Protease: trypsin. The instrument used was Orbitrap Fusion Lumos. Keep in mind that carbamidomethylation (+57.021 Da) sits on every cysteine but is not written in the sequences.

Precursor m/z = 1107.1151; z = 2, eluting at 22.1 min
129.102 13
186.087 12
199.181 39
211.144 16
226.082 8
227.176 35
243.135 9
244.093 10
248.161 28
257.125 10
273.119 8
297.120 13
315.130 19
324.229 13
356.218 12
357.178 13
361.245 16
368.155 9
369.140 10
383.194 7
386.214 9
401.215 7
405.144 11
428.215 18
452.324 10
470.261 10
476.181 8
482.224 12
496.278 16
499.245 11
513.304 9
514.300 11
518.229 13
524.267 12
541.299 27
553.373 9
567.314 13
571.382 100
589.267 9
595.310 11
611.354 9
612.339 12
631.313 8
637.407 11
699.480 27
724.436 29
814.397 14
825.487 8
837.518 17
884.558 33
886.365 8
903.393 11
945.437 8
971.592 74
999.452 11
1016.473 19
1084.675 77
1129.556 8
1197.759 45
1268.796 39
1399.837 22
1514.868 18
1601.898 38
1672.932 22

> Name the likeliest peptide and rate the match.
LLENAASDMAIISGQKPLITK
Assignment confidence: firm, 99%

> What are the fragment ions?
y1-H2O at 129.102 | internal NA at 186.087 | a2 at 199.181 | internal PL at 211.144 | internal EN-H2O at 226.082 | b2 at 227.176 | internal LE at 243.135 | internal EN at 244.093 | y2 at 248.161 | internal NAA at 257.125 | internal SGQ at 273.119 | internal ENA-H2O at 297.120 | internal ENA at 315.130 | internal PLI at 324.229 | b3 at 356.218 | internal LEN at 357.178 | y3 at 361.245 | internal SGQK at 401.215 | internal ASDM at 405.144 | internal LENA at 428.215 | internal KPLI at 452.324 | b4 at 470.261 | a5 at 513.304 | b5 at 541.299 | y5-H2O at 553.373 | y5 at 571.382 | b6-NH3 at 595.310 | b6 at 612.339 | y6 at 699.480 | b8 at 814.397 | y8 at 884.558 | b9 at 945.437 | y9 at 971.592 | b10-NH3 at 999.452 | b10 at 1016.473 | y10 at 1084.675 | b11 at 1129.556 | y11 at 1197.759 | y12 at 1268.796 | y13 at 1399.837 | y14 at 1514.868 | y15 at 1601.898 | y16 at 1672.932

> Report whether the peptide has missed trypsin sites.
Zero missed sites.

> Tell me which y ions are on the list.
y2, y3, y5, y6, y8, y9, y10, y11, y12, y13, y14, y15 and y16.